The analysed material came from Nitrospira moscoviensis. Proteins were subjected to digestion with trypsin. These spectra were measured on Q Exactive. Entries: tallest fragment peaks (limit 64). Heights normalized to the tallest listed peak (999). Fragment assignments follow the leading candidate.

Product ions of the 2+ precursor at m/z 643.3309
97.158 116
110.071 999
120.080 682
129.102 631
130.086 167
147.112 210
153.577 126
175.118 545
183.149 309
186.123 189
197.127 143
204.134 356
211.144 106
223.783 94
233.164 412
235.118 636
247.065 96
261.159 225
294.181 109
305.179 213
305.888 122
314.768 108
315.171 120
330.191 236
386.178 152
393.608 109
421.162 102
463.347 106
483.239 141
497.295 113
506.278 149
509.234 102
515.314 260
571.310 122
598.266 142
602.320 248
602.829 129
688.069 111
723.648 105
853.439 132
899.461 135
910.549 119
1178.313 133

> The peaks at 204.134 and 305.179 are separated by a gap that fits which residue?
The difference is 101.045, which corresponds to threonine (T), residue mass 101.048.

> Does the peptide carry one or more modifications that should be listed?
Yes (oxidation on M4).

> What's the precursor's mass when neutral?
Using (m/z − 1.00728) × 2, the mass is 1284.647 Da.

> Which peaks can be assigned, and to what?
110.071 imm H, 120.080 imm F, 129.102 y1-H2O, 130.086 y1-NH3, 147.112 y1, 183.149 int(PI-CO), 186.123 y2-H2O, 204.134 y2, 211.144 int(PI), 235.118 b2, 305.179 y3, 330.191 b3-H2O, 386.178 b6++, 515.314 y5

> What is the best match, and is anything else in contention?
HPIM[Oxidation]FEPLTGK
Conf.: almost certain

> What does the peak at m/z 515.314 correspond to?
That peak, m/z 515.314, is y5: the last 5 residues (PLTGK), charge 1+.

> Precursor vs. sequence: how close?
The mass error is -5.0 ppm, as the calculated m/z is 643.3341.

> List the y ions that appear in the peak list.
y1, y2, y3 and y5.

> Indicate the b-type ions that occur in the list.
b2 and b6.